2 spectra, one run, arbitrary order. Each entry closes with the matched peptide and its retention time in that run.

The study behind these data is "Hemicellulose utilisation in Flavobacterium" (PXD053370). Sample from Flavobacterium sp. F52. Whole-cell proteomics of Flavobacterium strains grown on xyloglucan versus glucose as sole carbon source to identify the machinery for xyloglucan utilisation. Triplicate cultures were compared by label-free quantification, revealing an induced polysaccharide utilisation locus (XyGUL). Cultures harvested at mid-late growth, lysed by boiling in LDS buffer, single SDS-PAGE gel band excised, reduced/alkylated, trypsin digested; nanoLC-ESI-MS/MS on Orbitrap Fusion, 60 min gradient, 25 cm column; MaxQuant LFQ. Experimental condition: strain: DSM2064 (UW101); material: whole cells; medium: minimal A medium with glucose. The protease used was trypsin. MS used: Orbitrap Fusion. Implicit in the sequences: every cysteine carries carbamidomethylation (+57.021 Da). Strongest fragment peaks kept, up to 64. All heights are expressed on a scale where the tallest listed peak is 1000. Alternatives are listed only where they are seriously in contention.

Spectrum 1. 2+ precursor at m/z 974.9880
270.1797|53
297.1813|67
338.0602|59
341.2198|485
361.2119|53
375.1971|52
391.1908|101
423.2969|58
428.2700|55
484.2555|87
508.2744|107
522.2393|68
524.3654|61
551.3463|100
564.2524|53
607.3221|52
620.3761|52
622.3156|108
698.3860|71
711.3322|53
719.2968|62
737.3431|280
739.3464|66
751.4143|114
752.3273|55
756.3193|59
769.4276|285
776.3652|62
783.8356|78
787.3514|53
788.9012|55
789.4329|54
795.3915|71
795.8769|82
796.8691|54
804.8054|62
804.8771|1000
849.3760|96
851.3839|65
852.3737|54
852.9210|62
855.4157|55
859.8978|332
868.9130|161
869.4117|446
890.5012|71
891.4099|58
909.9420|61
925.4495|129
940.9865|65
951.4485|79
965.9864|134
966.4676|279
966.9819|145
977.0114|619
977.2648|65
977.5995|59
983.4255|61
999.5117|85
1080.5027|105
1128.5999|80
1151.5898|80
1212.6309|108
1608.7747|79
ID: VLQPLSMTENVN(+0.98)NFDVK
Match confidence: 0.90
Other candidates: VLQPLSMTENVNN(+0.98)FDVK, probability 0.05
Peaks accounted for, taking the likeliest candidate: 341.2198 b_3+, 361.2119 y_3+, 508.2744 y_4+, 551.3463 b_5+, 620.3761 b_6-H2O+, 622.3156 y_5+, 737.3431 y_6+, 751.4143 b_7-H2O+, 769.4276 b_7+, 795.8769 y_14-H2O++, 804.8771 y_14++, 859.8978 y_15-H2O++, 868.9130 y_15++, 925.4495 y_16++, 965.9864 precursor-H2O++, 966.4676 precursor-NH3++, 999.5117 b_9+, 1212.6309 b_11+, 1608.7747 y_14+
Elution time: 38.5 minutes

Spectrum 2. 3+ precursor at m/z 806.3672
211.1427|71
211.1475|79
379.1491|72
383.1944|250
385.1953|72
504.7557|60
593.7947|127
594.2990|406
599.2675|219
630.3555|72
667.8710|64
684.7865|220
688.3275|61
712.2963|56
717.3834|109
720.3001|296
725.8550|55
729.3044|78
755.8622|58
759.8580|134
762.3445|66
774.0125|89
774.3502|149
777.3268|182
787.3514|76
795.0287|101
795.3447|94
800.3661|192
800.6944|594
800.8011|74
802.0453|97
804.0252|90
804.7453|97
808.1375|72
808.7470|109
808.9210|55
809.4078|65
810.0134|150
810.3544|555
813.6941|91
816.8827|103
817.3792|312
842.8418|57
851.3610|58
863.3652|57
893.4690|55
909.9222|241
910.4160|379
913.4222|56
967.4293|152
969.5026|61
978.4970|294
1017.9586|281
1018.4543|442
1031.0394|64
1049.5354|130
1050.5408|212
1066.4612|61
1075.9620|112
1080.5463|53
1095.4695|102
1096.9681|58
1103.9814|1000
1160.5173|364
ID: PLGDTDWNGSGMHANFSNEVLR
Match confidence: 0.99
Peaks accounted for: 211.1427 b_2+, 383.1944 b_4+, 593.7947 y_10++, 599.2675 b_6+, 630.3555 y_5+, 684.7865 b_13++, 717.3834 y_6+, 720.3001 b_14++, 759.8580 y_14++, 774.0125 y_21+++, 774.3502 y_21+++ isotope, 777.3268 b_15++, 800.3661 precursor-H2O+++, 800.6944 precursor-NH3+++, 816.8827 y_15++, 909.9222 y_16++, 910.4160 y_16++ isotope, 967.4293 y_17++, 978.4970 y_8+, 1017.9586 y_18++, 1018.4543 y_18++ isotope, 1049.5354 y_9+, 1066.4612 y_19-H2O++, 1095.4695 y_20-NH3++, 1103.9814 y_20++, 1160.5173 y_21++
Elution time: 34.8 minutes